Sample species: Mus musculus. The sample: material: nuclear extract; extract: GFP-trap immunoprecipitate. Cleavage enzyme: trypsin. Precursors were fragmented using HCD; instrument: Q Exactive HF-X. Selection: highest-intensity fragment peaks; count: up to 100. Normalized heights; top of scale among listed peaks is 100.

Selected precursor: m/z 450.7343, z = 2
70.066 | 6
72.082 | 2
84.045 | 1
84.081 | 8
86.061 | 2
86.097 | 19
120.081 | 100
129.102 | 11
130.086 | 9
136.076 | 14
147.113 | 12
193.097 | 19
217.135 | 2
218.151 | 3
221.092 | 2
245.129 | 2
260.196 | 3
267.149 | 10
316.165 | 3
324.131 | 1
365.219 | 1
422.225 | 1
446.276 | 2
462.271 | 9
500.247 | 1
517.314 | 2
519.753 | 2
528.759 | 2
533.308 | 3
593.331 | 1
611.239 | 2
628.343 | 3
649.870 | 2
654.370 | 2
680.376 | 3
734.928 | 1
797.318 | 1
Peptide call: GYFAPFAK [0.99]
Formula: C46H61N9O10
Calculated mass: 899.4541 Da
Backbone bonds with an ion: 7 of 7
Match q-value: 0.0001
Observed mass: 899.454 Da
Assigned peaks:
120.081  F immonium
193.097  a2
136.076  Y immonium
147.113  y1
129.102  y1-H2O
130.086  y1-NH3
462.271  y4
84.081  K-NH3 immonium
70.066  P immonium
316.165  int(FAP)
218.151  y2
680.376  y6
533.308  y5
217.135  int(PF-CO)
221.092  b2
245.129  int(PF)
365.219  y3
422.225  y7^2+